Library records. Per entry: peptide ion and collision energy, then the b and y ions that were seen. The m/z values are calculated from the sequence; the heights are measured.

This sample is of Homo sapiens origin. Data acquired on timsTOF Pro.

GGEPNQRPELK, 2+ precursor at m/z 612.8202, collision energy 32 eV
260.197|708 [y2+],
486.292|671 [y4+],
642.393|619 [y5+],
739.348|418 [b7+],
770.452|679 [y6+],
884.495|365 [y7+],
965.444|425 [b9+],
981.548|798 [y8+],
1078.528|999 [b10+],
1110.590|500 [y9+]

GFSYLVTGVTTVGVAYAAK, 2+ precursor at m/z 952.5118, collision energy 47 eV
292.129|693 [b3+],
455.193|451 [b4+],
523.287|376 [y5+],
568.277|338 [b5+],
622.356|462 [y6+],
667.345|516 [b6+],
679.377|483 [y7+],
768.393|204 [b7+],
825.414|322 [b8+],
879.493|999 [y9+],
980.541|322 [y10+],
1025.530|247 [b10+],
1126.578|354 [b11+],
1136.631|537 [y12+],
1237.679|349 [y13+],
1336.747|107 [y14+]

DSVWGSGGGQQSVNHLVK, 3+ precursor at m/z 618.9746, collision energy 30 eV
246.181|65 [y2+],
302.135|482 [b3+],
488.214|247 [b4+],
496.324|231 [y4+],
545.235|241 [b5+],
610.367|189 [y5+],
612.328|215 [y12++],
632.267|140 [b6+],
655.844|631 [y13++],
684.355|530 [y14++],
709.436|410 [y6+],
777.395|999 [y15++],
796.468|208 [y7+],
924.526|303 [y8+],
1052.585|218 [y9+],
1109.606|312 [y10+],
1166.628|205 [y11+],
1223.649|215 [y12+],
1367.703|264 [y14+]

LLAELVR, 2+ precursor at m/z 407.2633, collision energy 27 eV
387.271|601 [y3+],
427.255|439 [b4+],
516.314|546 [y4+],
587.351|999 [y5+],
700.435|402 [y6+]

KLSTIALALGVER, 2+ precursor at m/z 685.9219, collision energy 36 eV
242.186|638 [b2+],
460.251|298 [y4+],
543.350|673 [b5+],
573.336|369 [y5+],
614.387|404 [b6+],
644.373|581 [y6+],
727.471|418 [b7+],
757.457|999 [y7+],
798.508|475 [b8+],
828.494|900 [y8+],
911.592|404 [b9+],
941.578|659 [y9+],
968.614|383 [b10+],
1042.625|340 [y10+],
1067.682|468 [b11+],
1129.658|737 [y11+],
1242.742|531 [y12+]

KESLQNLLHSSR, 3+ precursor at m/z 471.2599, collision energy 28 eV
243.625|446 [y4++],
345.177|417 [b3+],
349.183|179 [y3+],
458.261|412 [b4+],
486.242|897 [y4+],
534.301|495 [y9++],
577.817|500 [y10++],
586.320|359 [b5+],
599.326|999 [y5+],
642.339|553 [y11++],
700.362|470 [b6+],
712.410|359 [y6+],
813.446|412 [b7+],
826.453|432 [y7+],
926.531|184 [b8+],
954.512|766 [y8+]

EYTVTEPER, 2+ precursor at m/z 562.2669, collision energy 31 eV
394.161|183 [b3+],
401.214|277 [y3+],
493.229|121 [b4+],
530.257|252 [y4+],
594.277|133 [b5+],
631.305|999 [y5+],
730.373|568 [y6+],
831.421|388 [y7+],
994.484|55 [y8+]

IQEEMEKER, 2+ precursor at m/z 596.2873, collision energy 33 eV
371.193|899 [b3+],
561.299|638 [y4+],
692.340|815 [y5+],
821.382|530 [y6+],
888.413|169 [b7+],
950.425|999 [y7+],
1078.483|638 [y8+]